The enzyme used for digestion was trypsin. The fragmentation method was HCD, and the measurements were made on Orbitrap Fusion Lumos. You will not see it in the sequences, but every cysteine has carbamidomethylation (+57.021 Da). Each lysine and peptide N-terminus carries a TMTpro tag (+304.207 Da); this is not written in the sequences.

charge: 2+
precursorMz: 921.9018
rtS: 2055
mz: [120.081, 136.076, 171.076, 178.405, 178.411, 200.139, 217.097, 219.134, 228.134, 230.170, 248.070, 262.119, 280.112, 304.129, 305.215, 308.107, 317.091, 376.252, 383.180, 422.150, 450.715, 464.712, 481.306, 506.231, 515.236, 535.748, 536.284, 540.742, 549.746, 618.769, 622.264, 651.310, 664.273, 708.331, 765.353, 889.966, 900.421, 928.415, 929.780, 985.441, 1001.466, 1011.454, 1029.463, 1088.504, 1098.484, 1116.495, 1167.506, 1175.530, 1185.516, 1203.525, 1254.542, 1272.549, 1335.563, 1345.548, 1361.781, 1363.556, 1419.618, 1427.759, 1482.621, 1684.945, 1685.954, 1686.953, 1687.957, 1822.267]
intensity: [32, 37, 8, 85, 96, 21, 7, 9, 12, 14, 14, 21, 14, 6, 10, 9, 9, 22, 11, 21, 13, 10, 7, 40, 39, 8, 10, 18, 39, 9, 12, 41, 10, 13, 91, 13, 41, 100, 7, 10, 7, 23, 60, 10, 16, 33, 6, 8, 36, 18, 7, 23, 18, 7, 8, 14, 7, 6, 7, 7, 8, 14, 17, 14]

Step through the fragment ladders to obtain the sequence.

Neutral mass 1841.789 Da (precursor m/z 921.9018, 2+).

b ions read from the N-terminal end; the starting point is a proton (1.007):
b1 376.252: +375.245 = A with the terminal +304.21
b2 536.284: +160.032 = C(+57.02)
b3 651.310: +115.026 = D
b4 708.331: +57.021 = G
b5 765.353: +57.022 = G
b6 928.415: +163.062 = Y
b7 1029.463: +101.048 = T
b8 1116.495: +87.032 = S
b9 1203.525: +87.030 = S
b10 1363.556: +160.031 = C(+57.02)
From the last b ion to the whole peptide (MH+, less water): 461.23 = an open gap

Putting the steps together: ACDGGYTSSC[461.23 Da]. This is not a full sequence.

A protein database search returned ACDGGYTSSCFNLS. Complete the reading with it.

FNLS weighs 461.227, for the gap of 461.23.
Its calculated mass is 1841.788 Da, and the precursor gives 1841.789.

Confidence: near certain
Assigned peaks: b6 at 928.415, b5 at 765.353, b7 at 1029.463, a6 at 900.421, b3 at 651.310, imm. Y at 136.076, b9-H2O at 1185.516, b8 at 1116.495, imm. F at 120.081, b7-H2O at 1011.454, b1 at 376.252, int(FN) at 262.119, int(NL-CO) at 200.139, int(CFN) at 422.150, a10 at 1335.563, b9 at 1203.525, b8-H2O at 1098.484, int(SC) at 248.070, b10 at 1363.556, int(CF-CO) at 280.112, b4 at 708.331, int(NL) at 228.134, y5-H2O at 622.264, tag ion at 305.215, a8 at 1088.504, b2 at 536.284, int(CF) at 308.107, y2 at 219.134, a9 at 1175.530, a7 at 1001.466, b10-H2O at 1345.548